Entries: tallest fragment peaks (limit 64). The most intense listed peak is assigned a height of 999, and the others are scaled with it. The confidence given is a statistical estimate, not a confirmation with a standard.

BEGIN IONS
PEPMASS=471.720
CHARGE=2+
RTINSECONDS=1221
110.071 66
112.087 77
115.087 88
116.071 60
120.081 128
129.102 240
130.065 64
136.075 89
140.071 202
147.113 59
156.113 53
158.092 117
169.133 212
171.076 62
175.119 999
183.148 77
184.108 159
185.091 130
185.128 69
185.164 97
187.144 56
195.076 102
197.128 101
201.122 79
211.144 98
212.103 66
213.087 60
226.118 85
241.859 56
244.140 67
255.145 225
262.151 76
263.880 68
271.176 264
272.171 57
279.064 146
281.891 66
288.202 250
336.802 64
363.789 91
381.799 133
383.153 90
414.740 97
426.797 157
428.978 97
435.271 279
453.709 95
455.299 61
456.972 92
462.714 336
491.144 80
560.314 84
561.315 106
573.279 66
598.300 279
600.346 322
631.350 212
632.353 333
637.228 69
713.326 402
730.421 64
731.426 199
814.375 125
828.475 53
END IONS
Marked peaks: 112.087 R-17 immonium; 120.081 F immonium; 158.092 y1-17; 175.119 y1; 212.103 b2-18; 213.087 b2-17; 271.176 y2-17; 288.202 y2; 435.271 y3; 462.714 p-18^2; 491.144 b4-17; 598.300 y4; 637.228 b5-18; 713.326 y5; 814.375 y6
Peptide candidates:
  QTDM[+31.9898]FIR: high, 90%
Monoisotopic mass: 941.4277 Da | Cleavages seen: 6 of 6 | Precursor neutral mass: 941.425 Da | Order taken from the database: none

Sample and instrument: The protein sample was treated with trypsin for digestion. Measured on Q Exactive (HCD).